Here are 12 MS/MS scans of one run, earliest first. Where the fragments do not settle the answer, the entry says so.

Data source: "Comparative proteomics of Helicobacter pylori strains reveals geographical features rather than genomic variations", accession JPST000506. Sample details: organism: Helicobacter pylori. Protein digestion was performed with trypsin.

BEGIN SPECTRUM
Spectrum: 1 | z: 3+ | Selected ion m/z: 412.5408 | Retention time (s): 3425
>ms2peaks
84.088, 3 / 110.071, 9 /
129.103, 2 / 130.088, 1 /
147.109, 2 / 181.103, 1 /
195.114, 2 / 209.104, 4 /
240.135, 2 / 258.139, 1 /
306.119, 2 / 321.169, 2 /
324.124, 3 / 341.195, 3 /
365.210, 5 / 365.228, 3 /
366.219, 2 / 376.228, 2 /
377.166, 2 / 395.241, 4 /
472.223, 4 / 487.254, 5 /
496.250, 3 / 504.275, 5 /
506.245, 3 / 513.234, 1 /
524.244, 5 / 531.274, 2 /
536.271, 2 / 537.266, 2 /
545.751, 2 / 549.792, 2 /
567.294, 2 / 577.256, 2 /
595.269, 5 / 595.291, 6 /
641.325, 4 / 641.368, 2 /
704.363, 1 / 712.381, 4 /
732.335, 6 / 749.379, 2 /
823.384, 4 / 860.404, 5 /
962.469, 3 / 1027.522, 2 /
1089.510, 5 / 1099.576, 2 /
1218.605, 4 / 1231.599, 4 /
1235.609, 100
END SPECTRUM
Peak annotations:
imm(H): 110.071
y1-H2O: 129.103
y1-NH3: 130.088
b2: 209.104
b3-H2O: 306.119
y5++: 321.169
b3: 324.124
b9-H2O++: 472.223
y4-NH3: 487.254
a5: 496.250
y4: 504.275
b5-H2O: 506.245
b5: 524.244
b6: 595.291
y5: 641.325
y6: 712.381
b7: 732.335
b8: 860.404
y9: 1027.522
b10: 1089.510
prec: 1235.609
First choice: HADSLAHQTQK (confidence 0.99)
PTMs: none

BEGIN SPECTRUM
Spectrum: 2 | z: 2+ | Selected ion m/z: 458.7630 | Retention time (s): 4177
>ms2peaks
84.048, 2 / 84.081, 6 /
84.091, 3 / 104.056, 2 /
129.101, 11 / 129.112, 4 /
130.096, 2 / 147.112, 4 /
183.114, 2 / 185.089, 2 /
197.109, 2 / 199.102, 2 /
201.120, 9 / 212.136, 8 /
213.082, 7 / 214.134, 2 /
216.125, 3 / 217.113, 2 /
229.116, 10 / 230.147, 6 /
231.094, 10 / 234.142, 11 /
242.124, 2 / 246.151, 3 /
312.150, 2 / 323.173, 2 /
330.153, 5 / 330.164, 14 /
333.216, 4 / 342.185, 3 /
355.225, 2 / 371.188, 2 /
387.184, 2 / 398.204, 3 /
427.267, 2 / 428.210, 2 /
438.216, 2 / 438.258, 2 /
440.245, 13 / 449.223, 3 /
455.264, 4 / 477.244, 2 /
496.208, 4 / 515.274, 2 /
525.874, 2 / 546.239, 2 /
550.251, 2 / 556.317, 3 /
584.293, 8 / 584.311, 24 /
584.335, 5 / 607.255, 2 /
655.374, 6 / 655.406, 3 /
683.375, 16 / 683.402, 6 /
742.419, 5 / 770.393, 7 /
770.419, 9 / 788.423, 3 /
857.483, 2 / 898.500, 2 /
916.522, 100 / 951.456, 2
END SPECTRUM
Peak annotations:
imm(K-NH3): 84.081
y1-H2O: 129.101
imm(R): 129.112
y1: 147.112
b1: 214.134
y2-NH3: 217.113
y2: 234.142
y3: 333.216
b2: 342.185
a3: 427.267
b3: 455.264
a4: 556.317
b4: 584.311
b5: 683.375
a6: 742.419
b6: 770.419
First choice: [+57.0215]-RQLEVSK (confidence 0.75); or something else (confidence 0.25)

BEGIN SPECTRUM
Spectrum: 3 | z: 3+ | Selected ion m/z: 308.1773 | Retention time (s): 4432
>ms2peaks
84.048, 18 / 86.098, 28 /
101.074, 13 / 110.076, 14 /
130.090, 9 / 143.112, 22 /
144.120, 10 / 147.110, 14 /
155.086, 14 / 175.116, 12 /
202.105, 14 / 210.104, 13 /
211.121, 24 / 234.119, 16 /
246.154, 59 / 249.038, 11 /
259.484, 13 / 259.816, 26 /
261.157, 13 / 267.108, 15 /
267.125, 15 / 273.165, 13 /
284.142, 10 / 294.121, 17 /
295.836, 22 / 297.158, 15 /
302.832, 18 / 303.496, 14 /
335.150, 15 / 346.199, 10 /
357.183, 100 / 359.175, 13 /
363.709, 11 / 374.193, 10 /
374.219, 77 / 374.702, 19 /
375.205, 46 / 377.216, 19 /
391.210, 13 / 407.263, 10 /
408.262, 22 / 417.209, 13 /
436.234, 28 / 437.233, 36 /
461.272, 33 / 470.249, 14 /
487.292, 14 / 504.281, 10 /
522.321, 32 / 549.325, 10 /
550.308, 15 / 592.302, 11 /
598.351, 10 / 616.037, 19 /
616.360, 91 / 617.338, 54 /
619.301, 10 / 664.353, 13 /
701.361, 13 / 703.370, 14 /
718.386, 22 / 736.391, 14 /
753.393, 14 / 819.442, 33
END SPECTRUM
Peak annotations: nothing assigned
First choice: no peptide assigned

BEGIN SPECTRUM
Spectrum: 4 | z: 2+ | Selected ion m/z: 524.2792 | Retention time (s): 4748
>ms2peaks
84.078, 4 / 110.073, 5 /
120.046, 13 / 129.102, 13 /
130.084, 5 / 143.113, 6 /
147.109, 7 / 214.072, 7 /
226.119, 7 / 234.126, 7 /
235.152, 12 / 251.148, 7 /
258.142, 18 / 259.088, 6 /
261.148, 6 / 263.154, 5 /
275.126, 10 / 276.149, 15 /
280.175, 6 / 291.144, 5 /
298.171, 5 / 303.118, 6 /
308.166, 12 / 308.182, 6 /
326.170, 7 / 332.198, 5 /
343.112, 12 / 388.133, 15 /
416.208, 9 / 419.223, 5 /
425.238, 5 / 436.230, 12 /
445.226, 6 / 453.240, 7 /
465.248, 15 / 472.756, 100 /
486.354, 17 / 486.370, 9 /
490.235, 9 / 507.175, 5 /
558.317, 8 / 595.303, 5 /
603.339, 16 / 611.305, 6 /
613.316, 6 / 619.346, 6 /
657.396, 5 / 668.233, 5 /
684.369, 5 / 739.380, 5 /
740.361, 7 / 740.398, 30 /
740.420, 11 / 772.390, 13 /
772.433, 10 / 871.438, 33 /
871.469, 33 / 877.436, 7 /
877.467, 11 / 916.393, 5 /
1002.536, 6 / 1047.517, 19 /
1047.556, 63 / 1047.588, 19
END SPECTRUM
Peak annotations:
imm(H): 110.073
y1-H2O: 129.102
y1-NH3: 130.084
y2-H2O: 258.142
a2: 280.175
b2: 308.166
b3: 445.226
b4: 558.317
y5: 603.339
b5: 657.396
y6: 740.398
y7: 877.467
First choice: [+57.0215]-LHHLVDEK (confidence 0.50); or LH[+57.0215]HLVDEK (confidence 0.35); or something else (confidence 0.15)

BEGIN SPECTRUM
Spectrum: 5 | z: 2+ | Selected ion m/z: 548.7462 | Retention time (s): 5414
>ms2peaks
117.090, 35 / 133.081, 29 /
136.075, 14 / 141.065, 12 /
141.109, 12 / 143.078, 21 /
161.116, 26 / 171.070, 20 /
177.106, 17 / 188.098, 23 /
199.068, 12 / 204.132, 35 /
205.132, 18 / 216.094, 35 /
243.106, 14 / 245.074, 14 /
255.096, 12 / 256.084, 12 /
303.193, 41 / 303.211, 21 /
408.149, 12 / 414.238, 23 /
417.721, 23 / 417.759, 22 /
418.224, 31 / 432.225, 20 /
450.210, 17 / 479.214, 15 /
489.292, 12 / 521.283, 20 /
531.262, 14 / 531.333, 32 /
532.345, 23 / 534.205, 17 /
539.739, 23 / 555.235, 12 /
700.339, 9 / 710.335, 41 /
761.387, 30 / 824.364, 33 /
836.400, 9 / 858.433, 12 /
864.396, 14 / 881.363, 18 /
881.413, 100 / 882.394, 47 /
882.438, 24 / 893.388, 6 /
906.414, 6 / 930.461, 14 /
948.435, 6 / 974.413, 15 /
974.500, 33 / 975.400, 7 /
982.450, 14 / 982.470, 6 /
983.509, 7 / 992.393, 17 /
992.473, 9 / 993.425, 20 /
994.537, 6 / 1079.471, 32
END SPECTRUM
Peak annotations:
imm(Y): 136.075
b2-NH3: 199.068
y1: 204.132
b2: 216.094
y3-H2O: 414.238
prec-H2O++: 539.739
y5: 710.335
y6: 824.364
y7: 881.413
y8: 982.450
First choice: NTGNYDEVK[+57.0215] (confidence 0.40); or NTGNYDE[+57.0215]VK (confidence 0.10); or something else (confidence 0.50)

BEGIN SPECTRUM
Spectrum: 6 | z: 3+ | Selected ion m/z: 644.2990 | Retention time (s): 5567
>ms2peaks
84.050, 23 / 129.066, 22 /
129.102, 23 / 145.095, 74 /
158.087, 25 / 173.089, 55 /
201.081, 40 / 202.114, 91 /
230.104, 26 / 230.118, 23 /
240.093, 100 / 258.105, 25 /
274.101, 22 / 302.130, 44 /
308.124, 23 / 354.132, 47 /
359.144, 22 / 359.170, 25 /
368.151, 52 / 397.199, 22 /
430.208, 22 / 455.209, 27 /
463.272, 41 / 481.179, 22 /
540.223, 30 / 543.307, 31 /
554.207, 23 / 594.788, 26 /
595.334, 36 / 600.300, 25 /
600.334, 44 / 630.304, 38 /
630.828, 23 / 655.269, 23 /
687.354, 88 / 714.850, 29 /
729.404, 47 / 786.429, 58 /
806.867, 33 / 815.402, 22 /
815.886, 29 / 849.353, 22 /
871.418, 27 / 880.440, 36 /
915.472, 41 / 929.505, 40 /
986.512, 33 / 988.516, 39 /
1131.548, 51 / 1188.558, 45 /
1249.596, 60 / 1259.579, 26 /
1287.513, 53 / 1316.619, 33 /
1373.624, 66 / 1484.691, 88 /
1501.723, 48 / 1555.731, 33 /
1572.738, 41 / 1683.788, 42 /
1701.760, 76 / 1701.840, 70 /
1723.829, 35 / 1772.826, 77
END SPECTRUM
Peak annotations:
y1-H2O: 129.102
a2: 145.095
b2: 173.089
internal-ASD: 274.101
b3: 302.130
internal-VSHM: 455.209
y3: 463.272
y10++: 594.788
y4: 600.334
y11++: 630.304
b6-NH3: 655.269
y5: 687.354
y6: 786.429
y14-NH3++: 806.867
y14++: 815.402
y7: 915.472
y8: 986.512
y10: 1188.558
y12: 1373.624
y13-NH3: 1484.691
y13: 1501.723
First choice: TAEQQNASDAEVSHMK[+57.0215]K (confidence 0.40); or TAEQQNASDAEVSH[+57.0215]MKK (confidence 0.15); or TAEQQNASDAEVSHM[+57.0215]KK (confidence 0.15); or something else (confidence 0.30)

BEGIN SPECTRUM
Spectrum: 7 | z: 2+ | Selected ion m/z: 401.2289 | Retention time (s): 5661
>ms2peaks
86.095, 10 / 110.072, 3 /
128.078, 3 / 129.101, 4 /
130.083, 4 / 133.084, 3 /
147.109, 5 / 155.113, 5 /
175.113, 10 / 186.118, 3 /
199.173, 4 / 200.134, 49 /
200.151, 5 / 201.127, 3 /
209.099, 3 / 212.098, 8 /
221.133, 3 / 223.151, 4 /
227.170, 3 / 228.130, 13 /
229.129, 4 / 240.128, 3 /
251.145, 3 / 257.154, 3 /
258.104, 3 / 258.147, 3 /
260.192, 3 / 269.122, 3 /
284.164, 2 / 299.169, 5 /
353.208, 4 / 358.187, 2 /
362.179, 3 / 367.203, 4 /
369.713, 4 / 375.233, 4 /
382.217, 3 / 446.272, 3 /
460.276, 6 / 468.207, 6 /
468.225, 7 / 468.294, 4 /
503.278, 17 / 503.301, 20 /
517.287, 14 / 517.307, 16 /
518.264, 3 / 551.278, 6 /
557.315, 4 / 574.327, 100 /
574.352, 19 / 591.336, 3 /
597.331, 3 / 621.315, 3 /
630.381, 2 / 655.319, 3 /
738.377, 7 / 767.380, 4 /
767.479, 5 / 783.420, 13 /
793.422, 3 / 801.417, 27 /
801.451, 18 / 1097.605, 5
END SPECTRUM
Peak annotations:
imm(L/I): 86.095
b2: 228.130
y2-NH3: 257.154
b3: 299.169
y3: 375.233
y4: 446.272
y5: 503.301
y6-NH3: 557.315
y6: 574.327
prec: 801.451
First choice: [+57.0215]-GIAGATVR (confidence 0.35); or something else (confidence 0.65)

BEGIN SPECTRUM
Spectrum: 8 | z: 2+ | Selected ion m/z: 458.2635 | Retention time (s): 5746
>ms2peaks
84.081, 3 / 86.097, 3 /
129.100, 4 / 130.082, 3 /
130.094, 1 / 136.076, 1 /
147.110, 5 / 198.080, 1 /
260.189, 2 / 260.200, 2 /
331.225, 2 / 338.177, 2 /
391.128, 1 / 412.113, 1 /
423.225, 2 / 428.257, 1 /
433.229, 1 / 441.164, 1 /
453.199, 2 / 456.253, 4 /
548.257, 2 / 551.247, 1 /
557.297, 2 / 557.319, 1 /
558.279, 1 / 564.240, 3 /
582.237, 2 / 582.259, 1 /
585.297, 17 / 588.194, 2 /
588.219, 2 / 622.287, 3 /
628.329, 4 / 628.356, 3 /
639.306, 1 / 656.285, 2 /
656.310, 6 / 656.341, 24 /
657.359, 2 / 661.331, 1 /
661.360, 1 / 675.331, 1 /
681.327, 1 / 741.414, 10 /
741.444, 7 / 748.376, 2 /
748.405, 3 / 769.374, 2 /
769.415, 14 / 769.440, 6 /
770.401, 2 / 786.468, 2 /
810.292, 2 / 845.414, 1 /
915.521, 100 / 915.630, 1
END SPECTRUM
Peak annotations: nothing assigned
First choice: not identified

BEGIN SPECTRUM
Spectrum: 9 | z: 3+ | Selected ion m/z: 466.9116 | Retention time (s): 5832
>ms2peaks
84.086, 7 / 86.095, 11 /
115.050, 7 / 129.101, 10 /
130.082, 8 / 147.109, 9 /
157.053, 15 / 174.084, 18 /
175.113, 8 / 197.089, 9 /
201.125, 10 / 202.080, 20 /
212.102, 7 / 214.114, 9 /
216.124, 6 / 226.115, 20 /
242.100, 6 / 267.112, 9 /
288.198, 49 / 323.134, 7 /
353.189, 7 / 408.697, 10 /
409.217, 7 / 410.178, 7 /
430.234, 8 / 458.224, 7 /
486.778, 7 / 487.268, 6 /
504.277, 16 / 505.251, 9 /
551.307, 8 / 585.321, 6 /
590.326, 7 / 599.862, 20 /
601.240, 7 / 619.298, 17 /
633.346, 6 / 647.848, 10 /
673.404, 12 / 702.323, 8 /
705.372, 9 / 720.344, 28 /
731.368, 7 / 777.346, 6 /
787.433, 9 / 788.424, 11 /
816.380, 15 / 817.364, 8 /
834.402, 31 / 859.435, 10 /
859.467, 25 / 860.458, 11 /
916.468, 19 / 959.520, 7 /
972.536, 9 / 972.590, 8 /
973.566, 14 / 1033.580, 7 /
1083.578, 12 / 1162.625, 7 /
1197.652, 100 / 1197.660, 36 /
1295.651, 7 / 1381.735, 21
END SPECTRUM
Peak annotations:
imm(L/I): 86.095
y1-H2O: 129.101
a2: 174.084
b2: 202.080
y8++: 430.234
y9++: 486.778
y11-H2O++: 590.326
y6: 673.404
y7: 788.424
y8: 859.467
y9: 972.536
y10-NH3: 1083.578
y11: 1197.660
First choice: NSPQLAS[+27.9949]RPTATK (confidence 0.40); or something else (confidence 0.60)

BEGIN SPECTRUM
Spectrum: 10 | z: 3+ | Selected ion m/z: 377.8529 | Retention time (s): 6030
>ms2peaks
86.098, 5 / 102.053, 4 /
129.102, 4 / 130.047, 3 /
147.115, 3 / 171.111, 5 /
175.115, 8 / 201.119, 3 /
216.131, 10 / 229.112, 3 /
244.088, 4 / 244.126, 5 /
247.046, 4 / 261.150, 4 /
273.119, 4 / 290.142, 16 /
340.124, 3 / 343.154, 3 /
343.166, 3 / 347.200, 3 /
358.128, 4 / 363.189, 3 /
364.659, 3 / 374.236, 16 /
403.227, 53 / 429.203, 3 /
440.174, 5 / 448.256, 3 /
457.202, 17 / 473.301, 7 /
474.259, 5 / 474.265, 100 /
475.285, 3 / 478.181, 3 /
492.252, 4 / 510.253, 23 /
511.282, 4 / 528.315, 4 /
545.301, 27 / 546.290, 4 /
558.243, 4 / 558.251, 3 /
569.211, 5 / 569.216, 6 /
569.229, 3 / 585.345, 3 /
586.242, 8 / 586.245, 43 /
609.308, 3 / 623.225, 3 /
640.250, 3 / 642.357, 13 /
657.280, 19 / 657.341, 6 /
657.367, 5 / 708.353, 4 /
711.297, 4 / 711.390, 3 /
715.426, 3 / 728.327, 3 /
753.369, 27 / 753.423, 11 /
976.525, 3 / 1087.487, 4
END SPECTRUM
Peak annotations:
imm(L/I): 86.098
y2-NH3: 273.119
y2: 290.142
y3: 403.227
b4-NH3: 440.174
b4: 457.202
y4: 474.265
y5: 545.301
a5: 558.251
b5-NH3: 569.216
b5: 586.245
b6-NH3: 640.250
b6: 657.280
b7-NH3: 711.297
b7: 728.327
First choice: VENNEAALDR isolated at M+1 (confidence 0.99)
PTMs: none

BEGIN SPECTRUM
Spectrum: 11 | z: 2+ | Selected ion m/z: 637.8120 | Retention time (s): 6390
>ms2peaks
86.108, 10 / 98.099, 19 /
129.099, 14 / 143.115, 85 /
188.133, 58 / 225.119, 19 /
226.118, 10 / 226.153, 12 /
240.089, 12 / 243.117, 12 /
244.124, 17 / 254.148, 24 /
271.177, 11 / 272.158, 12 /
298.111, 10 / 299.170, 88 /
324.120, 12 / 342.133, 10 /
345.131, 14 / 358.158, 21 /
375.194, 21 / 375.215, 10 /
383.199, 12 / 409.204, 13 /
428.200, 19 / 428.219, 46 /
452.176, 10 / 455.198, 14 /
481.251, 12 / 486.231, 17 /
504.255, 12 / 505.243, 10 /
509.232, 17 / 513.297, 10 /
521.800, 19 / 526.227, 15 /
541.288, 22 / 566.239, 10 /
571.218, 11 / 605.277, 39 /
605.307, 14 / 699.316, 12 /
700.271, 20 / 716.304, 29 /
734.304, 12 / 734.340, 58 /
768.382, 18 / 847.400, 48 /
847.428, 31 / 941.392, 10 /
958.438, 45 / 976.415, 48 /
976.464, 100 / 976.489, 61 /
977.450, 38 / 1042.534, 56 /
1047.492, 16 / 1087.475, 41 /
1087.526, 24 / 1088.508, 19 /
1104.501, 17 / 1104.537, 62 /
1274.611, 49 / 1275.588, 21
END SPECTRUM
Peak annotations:
a2: 271.177
b2: 299.170
y3: 375.194
b3: 428.219
y4-H2O: 486.231
b4: 541.288
y5: 605.277
y6: 734.340
y7: 847.428
y8-H2O: 958.438
y8: 976.464
y9-NH3: 1087.475
y9: 1104.501
prec: 1274.611
First choice: [+57.0215]-IQEIETENNK (confidence 0.90)
PTMs: carbamidomethylation on the N-terminus

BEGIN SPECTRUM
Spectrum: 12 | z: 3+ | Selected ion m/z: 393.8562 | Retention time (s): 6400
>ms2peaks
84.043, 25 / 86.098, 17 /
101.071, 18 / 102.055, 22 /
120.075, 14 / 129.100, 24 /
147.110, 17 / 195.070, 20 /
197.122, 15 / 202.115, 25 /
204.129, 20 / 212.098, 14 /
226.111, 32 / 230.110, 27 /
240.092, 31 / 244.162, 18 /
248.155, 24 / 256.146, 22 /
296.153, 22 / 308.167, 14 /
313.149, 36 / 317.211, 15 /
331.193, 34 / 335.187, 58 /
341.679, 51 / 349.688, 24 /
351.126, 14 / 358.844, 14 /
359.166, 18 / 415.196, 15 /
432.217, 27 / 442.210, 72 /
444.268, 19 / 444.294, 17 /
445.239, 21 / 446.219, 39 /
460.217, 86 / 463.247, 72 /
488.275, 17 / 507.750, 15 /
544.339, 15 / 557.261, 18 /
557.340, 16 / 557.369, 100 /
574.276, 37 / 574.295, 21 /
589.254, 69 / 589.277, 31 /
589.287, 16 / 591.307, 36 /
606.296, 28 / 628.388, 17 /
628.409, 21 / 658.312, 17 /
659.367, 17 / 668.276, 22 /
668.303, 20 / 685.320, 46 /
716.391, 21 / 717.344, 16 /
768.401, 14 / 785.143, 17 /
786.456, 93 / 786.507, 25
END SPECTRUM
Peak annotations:
imm(E-H2O): 84.043
a1: 101.071
imm(E): 102.055
y1-H2O: 129.100
y1: 147.110
y2: 248.155
y5++: 296.153
b3: 313.149
y3: 335.187
a4: 432.217
b4-H2O: 442.210
y4-H2O: 445.239
y4-NH3: 446.219
b4: 460.217
y4: 463.247
y5-NH3: 574.276
b5: 589.254
y5: 591.307
First choice: [+57.0215]-APSFEQQSTK (confidence 0.75); or something else (confidence 0.25)